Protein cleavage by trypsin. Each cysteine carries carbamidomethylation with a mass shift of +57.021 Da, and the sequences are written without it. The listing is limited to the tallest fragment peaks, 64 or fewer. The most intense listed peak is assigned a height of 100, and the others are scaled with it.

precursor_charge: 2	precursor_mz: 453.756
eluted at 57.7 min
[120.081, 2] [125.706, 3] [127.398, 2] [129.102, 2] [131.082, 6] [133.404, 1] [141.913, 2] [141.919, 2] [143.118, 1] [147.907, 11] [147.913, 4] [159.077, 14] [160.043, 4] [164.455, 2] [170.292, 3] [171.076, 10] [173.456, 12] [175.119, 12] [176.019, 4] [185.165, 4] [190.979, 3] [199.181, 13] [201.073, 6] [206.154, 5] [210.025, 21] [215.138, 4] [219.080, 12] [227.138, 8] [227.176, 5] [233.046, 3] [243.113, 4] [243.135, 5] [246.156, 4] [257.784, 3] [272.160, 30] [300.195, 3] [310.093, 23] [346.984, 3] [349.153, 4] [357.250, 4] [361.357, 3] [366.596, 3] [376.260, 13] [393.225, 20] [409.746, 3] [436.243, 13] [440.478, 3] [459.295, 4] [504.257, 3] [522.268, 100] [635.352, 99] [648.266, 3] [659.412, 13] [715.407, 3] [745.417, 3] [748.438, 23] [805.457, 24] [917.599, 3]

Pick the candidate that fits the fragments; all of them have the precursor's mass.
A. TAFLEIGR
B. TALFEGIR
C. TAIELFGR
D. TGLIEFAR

TGLIEFAR, labeled D. Matches among the b and y ions: 2 for A, 2 for B, 2 for C and 9 for D.

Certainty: firm
Fragment ions: [(175.119, "y1"), (246.156, "y2"), (393.225, "y3"), (522.268, "y4"), (635.352, "y5"), (748.438, "y6"), (805.457, "y7"), (159.077, "b2"), (272.160, "b3"), (504.257, "y4-H2O"), (131.082, "a2"), (199.181, "int LI-CO"), (215.138, "int IE-CO"), (227.176, "int LI"), (243.135, "int IE"), (120.081, "immonium F")]